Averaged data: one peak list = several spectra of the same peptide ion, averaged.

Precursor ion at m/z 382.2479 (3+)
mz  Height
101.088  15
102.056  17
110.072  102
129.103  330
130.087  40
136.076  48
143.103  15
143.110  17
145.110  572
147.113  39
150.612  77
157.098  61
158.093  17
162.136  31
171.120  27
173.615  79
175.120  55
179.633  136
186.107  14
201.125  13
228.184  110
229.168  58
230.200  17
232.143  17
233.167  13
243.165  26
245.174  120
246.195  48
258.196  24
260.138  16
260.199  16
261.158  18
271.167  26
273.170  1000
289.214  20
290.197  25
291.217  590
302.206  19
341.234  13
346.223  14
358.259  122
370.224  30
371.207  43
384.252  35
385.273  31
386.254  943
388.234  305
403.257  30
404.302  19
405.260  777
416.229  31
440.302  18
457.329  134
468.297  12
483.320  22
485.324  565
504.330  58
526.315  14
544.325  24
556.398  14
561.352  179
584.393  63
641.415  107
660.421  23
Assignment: (+144.10)-QIVVGVNK(+144.10)
Estimated confidence: 99%
Could also be: none in contention
Intensity explained: 80% | Bond coverage: 7 of 7 | Order not fixed by the main ion series: none
Peak annotations: y1 (291.217), y2 (405.260), y3 (504.330), y4 (561.352), y5 (660.421), b1 (273.170), b2 (386.254), b3 (485.324), b4 (584.393), b5 (641.415), y2-NH3 (388.234), y4-NH3 (544.325), b3-NH3 (468.297), a1 (245.174), a2 (358.259), a3 (457.329), a4 (556.398), VG-CO internal (129.103), VG internal (157.098), tag ion (145.110)

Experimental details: The biological material was derived from Plasmodium falciparum. How were the ions fragmented? By HCD.